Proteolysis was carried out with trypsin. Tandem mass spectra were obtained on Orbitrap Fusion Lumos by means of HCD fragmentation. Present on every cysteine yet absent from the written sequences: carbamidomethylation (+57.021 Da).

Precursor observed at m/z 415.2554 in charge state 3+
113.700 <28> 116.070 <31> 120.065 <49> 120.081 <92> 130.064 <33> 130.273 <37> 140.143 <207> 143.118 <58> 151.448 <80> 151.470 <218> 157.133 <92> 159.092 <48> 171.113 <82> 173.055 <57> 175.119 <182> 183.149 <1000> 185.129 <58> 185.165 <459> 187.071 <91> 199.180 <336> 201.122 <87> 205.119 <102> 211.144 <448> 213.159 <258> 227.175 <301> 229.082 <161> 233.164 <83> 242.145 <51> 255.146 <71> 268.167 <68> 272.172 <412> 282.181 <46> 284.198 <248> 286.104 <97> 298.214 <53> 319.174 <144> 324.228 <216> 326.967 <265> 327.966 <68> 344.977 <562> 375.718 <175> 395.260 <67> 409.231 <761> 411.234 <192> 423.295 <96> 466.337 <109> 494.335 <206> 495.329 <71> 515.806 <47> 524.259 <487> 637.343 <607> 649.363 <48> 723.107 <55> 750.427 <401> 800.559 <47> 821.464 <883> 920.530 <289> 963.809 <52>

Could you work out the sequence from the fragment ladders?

The 3+ precursor at m/z 415.2554 corresponds to a neutral mass of 1242.744 Da.

Series: y; read from: C-terminus; start: water plus a proton (19.018):
y1 175.119: +156.101 = R
y2 272.172: +97.053 = P
y3 409.231: +137.059 = H
y4 524.259: +115.028 = D
y5 637.343: +113.084 = L/I
y6 750.427: +113.084 = L/I
y7 821.464: +71.037 = A
y8 920.530: +99.066 = V
Last y ion to MH+: 323.22 = a gap, not read here

b ladder from the N-terminus, baseline proton = 1.007:
b2 211.144: +210.137 = a gap consistent with L/I + P
b3 324.228: +113.084 = L/I
b4 423.295: +99.067 = V
b5 494.335: +71.040 = A

Combined: [gap 210.137]LVALLDHPR. These steps give only the mass of each gap. Each L may be isoleucine.

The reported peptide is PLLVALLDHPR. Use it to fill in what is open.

Gap 210.137 -> PL (210.137)
The whole peptide comes to 1242.745 Da, against 1242.744 measured.

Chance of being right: 99%
Fragment annotation: 143.12 (internal VA-CO); 157.13 (internal AL-CO); 171.11 (internal VA); 175.12 (y1); 183.15 (a2); 185.13 (internal AL); 185.17 (internal LV-CO); 199.18 (internal LL-CO); 205.12 (y3++); 211.14 (b2); 213.16 (internal LV); 227.18 (internal LL); 255.15 (y2-NH3); 272.17 (y2); 284.20 (internal LVA); 298.21 (internal ALL); 319.17 (y5++); 324.23 (b3); 375.72 (y6++); 409.23 (y3); 411.23 (y7++); 423.30 (b4); 466.34 (a5); 494.34 (b5); 524.26 (y4); 637.34 (y5); 750.43 (y6); 821.46 (y7); 920.53 (y8)